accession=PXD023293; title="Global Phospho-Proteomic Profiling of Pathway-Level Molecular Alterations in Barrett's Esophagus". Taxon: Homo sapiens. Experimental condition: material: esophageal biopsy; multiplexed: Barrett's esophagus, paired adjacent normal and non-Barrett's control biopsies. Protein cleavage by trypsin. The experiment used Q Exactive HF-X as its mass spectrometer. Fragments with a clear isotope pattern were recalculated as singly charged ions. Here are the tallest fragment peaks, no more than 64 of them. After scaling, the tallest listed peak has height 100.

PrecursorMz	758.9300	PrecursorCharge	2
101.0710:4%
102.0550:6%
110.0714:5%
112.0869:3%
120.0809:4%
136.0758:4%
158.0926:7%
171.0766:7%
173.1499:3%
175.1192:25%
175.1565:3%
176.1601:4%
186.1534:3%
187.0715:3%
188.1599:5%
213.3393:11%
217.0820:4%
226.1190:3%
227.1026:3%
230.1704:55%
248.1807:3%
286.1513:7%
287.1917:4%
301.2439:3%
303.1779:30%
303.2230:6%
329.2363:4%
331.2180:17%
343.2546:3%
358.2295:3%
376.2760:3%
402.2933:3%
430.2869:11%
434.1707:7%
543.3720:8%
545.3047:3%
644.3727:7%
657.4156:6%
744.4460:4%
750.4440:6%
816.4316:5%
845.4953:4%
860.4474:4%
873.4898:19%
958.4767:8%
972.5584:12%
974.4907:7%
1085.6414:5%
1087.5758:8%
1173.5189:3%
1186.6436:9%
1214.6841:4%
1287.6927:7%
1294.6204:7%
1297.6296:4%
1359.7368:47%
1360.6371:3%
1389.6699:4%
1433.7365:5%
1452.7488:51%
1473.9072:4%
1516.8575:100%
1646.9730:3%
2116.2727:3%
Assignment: [TMT6plex]-TVLNSEVLEQR (prob. 0.99)
Modifications: a TMT 6/10/11-plex tag on the N-terminus
Molecular formula: C62[13C]4H114N17[15N]O22
Monoisotopic mass: 1515.8460 Da
Precursor neutral mass: 1515.845 Da
Residues the ladder does not order: none
Ion assignments:
101.0710	immonium Q
102.0550	immonium E
112.0869	immonium R-NH3
158.0926	y1-NH3
175.1192	y1
230.1704	intact tag
286.1513	y2-NH3
303.1779	y2
303.2230	a1
331.2180	b1
402.2933	a2
430.2869	b2
543.3720	b3
545.3047	y4
644.3727	y5
657.4156	b4
744.4460	b5
845.4953	a6
860.4474	y7
873.4898	b6
972.5584	b7
974.4907	y8
1085.6414	b8
1087.5758	y9
1186.6436	y10
1214.6841	b9
1516.8575	precursor